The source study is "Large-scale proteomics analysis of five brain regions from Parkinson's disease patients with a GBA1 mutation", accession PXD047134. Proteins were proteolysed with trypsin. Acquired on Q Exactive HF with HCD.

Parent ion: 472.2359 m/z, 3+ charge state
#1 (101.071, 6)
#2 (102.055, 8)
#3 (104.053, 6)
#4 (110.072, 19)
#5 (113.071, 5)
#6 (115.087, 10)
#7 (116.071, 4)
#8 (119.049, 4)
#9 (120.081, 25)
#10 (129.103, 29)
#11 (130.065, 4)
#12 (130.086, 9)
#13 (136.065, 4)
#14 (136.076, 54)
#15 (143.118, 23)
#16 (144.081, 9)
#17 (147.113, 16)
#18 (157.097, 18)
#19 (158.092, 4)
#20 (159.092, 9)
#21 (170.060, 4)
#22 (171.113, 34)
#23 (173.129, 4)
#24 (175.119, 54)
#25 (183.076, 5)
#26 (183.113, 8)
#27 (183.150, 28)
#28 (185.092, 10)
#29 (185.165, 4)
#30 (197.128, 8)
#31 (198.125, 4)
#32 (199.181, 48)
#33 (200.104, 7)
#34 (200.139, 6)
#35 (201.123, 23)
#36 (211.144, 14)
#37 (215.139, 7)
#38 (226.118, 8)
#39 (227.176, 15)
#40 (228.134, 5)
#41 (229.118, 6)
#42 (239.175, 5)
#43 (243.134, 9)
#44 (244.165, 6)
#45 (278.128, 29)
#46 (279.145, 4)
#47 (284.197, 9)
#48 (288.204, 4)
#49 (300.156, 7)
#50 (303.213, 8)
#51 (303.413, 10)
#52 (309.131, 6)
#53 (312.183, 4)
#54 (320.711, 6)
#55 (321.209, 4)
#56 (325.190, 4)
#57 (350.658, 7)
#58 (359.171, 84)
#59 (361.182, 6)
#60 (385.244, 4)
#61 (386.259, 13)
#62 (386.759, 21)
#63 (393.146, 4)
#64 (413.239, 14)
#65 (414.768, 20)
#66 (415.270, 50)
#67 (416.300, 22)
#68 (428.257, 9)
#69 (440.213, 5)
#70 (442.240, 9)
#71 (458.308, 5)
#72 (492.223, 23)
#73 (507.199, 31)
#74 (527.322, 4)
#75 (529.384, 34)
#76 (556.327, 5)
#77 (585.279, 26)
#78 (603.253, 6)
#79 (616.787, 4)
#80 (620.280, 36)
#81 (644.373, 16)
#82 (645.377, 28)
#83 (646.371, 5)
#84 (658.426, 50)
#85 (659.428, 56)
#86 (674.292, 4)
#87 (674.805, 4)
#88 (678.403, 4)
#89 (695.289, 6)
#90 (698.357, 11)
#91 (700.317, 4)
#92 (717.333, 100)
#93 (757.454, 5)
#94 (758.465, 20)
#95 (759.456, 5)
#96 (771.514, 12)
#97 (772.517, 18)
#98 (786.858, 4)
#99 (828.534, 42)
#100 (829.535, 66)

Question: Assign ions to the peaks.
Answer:
| m/z | ion |
|---|---|
| 175.12 | y1 |
| 361.18 | y3 |
| 492.22 | y4 |
| 620.28 | y5 |
| 717.33 | y6 |
| 359.17 | y6^2+ |
| 309.13 | b3 |
| 585.28 | b5 |
| 698.36 | b6 |
| 158.09 | y1-NH3 |
| 603.25 | y5-NH3 |
| 700.32 | y6-NH3 |
| 350.66 | y6-NH3^2+ |
| 101.07 | Q immonium |
| 104.05 | M immonium |
| 110.07 | H immonium |
| 136.08 | Y immonium |

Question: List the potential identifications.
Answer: NGHYIIPQMADR (almost certain, 99%)